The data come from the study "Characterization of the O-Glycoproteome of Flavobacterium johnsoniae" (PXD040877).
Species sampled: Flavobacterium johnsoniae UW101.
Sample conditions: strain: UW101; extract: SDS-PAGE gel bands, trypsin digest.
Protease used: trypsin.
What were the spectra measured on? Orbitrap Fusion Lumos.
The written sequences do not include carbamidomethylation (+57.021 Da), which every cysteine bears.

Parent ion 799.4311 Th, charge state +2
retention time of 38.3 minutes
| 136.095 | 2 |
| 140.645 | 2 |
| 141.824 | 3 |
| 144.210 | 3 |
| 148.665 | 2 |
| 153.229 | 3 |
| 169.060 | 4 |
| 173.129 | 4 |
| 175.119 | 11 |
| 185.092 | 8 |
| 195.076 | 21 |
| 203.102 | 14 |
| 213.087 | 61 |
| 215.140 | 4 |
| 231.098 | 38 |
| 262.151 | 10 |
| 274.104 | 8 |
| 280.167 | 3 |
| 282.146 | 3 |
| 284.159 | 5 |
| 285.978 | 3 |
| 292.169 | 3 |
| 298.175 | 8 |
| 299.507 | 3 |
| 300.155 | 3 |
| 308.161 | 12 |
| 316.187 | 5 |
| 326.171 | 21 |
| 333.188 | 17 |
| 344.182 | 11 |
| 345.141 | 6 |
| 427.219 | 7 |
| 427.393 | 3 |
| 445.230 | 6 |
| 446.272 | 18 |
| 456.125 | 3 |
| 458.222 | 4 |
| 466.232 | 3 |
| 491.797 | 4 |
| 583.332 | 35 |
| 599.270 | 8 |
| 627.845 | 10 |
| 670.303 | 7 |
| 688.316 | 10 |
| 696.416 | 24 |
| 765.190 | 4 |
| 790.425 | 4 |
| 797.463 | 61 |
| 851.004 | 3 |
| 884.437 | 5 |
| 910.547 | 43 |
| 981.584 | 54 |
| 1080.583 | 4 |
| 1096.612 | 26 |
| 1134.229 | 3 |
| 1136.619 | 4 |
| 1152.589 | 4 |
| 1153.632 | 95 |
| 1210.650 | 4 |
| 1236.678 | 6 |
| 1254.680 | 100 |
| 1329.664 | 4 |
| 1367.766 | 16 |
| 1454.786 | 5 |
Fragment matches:
y1 +R	175.119
y2 +S	262.151
y3 +A	333.188
y4 +L	446.272
y5 +H	583.332
y6 +L	696.416
y7 +T	797.463
y8 +L	910.547
y9 +A	981.584
y10 +D	1096.612
y11 +G	1153.632
y12 +T	1254.680
y12 2+	627.845
y13 +L	1367.766
y14 +S	1454.786
b2 +(ac)-TS	231.098
b3 +L	344.182
b4 +T	445.230
b7 +GDA	688.316
b11	1152.589
y12-H2O	1236.678
b2-H2O	213.087
b3-H2O	326.171
b4-H2O	427.219
b6-H2O	599.270
b7-H2O	670.303
b9-H2O	884.437
a2	203.102
a3	316.187
p-H2O 2+	790.425
internal LT	215.140
internal TGD	274.104
internal DAL	300.155
internal TGDA	345.141
Call: (ac)-TSLTGDALTLHLASR
Chance of being right: 0.85
Elemental formula: C68H116N20O24
Error: +0.3 ppm
Share of listed intensity explained: 85%
Bond coverage: 14 of 14
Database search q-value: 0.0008
Source protein: Candidate endoglucanase or xyloglucanase Glycoside hydrolase family 5 (Fjoh_0774, A5FLW7)
Species: Flavobacterium johnsoniae
Order not shown by the fragments: none